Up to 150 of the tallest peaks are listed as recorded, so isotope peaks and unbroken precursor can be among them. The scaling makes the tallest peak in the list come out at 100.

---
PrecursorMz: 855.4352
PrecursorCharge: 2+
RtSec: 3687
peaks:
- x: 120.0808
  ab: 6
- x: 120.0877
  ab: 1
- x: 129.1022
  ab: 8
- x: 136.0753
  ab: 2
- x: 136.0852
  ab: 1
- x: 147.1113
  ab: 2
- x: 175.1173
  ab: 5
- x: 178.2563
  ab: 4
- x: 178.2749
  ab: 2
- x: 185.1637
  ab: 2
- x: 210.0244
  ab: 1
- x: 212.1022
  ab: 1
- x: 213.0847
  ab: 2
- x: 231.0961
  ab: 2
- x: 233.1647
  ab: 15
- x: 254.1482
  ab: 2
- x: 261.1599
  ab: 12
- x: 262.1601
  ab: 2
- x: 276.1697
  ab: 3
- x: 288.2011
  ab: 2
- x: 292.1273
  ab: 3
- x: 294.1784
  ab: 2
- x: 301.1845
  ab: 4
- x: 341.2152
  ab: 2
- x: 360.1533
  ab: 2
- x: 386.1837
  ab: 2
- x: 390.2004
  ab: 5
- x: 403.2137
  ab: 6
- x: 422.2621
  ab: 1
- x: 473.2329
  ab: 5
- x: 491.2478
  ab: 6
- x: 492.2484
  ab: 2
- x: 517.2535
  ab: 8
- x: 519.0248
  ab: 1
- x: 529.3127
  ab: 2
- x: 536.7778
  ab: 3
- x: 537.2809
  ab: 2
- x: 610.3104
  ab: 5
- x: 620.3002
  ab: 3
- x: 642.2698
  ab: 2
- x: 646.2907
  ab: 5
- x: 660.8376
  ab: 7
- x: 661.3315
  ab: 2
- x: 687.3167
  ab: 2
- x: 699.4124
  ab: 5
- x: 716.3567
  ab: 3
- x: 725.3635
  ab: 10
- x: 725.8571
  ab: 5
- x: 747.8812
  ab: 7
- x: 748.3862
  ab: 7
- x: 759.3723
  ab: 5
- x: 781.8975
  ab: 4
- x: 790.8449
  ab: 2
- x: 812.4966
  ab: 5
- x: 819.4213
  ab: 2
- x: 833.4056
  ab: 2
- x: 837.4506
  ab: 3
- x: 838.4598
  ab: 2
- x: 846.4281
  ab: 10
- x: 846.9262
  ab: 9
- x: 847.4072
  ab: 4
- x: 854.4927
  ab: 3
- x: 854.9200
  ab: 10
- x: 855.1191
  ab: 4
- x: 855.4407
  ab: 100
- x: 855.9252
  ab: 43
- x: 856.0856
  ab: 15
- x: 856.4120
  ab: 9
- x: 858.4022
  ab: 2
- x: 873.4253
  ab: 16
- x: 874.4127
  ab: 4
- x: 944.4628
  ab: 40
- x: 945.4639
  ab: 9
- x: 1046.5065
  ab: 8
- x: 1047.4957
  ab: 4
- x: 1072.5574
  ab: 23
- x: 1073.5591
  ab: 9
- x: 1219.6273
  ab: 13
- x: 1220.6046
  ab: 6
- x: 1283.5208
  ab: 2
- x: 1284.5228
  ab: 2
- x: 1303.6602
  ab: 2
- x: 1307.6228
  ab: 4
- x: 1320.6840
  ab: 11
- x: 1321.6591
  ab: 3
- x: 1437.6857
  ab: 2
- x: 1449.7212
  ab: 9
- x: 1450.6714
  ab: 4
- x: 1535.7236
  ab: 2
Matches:
  FLETFKANLENPMR: almost certain
Monoisotopic mass: 1708.8607 Da
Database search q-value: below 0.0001
Residues whose order the peaks leave open: P12-M13
Fragment assignments: 120.0808 (imm. F); 175.1173 (y1); 212.1022 (int NP); 213.0847 (int ET-18); 231.0961 (int ET); 233.1647 (a2); 261.1599 (b2); 276.1697 (int FK); 386.1837 (y3-17); 390.2004 (b3); 403.2137 (y3); 473.2329 (b4-18); 491.2478 (b4); 492.2484 (b4 isotope); 517.2535 (y4); 536.7778 (y9^2+); 537.2809 (y9^2+ isotope); 610.3104 (y10^2+); 620.3002 (b5-18); 646.2907 (y5); 660.8376 (y11^2+); 716.3567 (y12-18^2+); 725.3635 (y12^2+); 759.3723 (y6); 781.8975 (y13^2+); 837.4506 (b7); 838.4598 (b7 isotope); 846.4281 (precursor-18^2+); 846.9262 (precursor-18^2+ isotope); 855.4407 (precursor^2+); 873.4253 (y7); 944.4628 (y8); 945.4639 (y8 isotope); 1072.5574 (y9); 1073.5591 (y9 isotope); 1219.6273 (y10); 1303.6602 (y11-17); 1320.6840 (y11); 1449.7212 (y12); 1535.7236 (b13)

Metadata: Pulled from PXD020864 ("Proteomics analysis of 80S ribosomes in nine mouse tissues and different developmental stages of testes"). Sample from Mus musculus. The sample: material: kidney; time: adult; extract: 80S ribosome (monosome) proteins. Proteolytic enzyme: trypsin. Instrument: Orbitrap Fusion Lumos; fragmentation: HCD.